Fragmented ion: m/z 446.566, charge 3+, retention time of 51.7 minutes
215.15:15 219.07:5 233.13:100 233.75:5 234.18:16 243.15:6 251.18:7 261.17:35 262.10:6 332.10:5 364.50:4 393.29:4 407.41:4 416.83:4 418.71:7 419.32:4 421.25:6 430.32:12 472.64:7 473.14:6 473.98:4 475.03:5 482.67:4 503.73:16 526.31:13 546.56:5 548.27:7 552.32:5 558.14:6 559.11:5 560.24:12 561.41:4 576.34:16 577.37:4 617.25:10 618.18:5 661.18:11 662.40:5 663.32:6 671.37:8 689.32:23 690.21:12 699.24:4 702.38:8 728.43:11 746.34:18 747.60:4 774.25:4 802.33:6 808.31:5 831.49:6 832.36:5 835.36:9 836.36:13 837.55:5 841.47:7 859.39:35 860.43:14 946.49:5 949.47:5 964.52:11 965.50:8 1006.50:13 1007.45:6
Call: IFLEDGHHIGIS
Est. probability: 99%
PTMs: none
Elemental formula: C61H92N16O18
Peptide ends: one end was not made by the enzyme
Order not shown by the fragments: I1-F2, D5-G6, I9-G10
Assigned peaks:
215.15 15 ?
219.07 5 y_2
233.13 100 a_2
233.75 5 ?
234.18 16 ?
243.15 6 b_2-H2O
251.18 7 ?
261.17 35 b_2
262.10 6 ?
332.10 5 ?
364.50 4 ?
393.29 4 ?
407.41 4 ?
416.83 4 ?
418.71 7 ?
419.32 4 ?
421.25 6 ?
430.32 12 ?
472.64 7 ?
473.14 6 ?
473.98 4 ?
475.03 5 ?
482.67 4 ?
503.73 16 ?
526.31 13 y_5
546.56 5 ?
548.27 7 ?
552.32 5 ?
558.14 6 ?
559.11 5 ?
560.24 12 b_10++
561.41 4 ?
576.34 16 ?
577.37 4 ?
617.25 10 b_11++
618.18 5 ?
661.18 11 ?
662.40 5 ?
663.32 6 y_6
671.37 8 ?
689.32 23 ?
690.21 12 ?
699.24 4 ?
702.38 8 y_7-H2O
728.43 11 ?
746.34 18 ?
747.60 4 ?
774.25 4 ?
802.33 6 ?
808.31 5 ?
831.49 6 ?
832.36 5 ?
835.36 9 y_8
836.36 13 ?
837.55 5 ?
841.47 7 ?
859.39 35 ?
860.43 14 ?
946.49 5 ?
949.47 5 b_8
964.52 11 y_9
965.50 8 y_9 M+1
1006.50 13 ?
1007.45 6 ?

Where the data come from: The biological material was derived from Arabidopsis thaliana. Experimental condition: genotype: DCS6 overexpression (YFP tag); treatment: immunoprecipitation bait DCS6 (YFP tag). Digestion protease: trypsin. Instrument: Orbitrap Fusion; fragmentation: HCD. The fragment scans are low resolution (about ±0.5 m/z).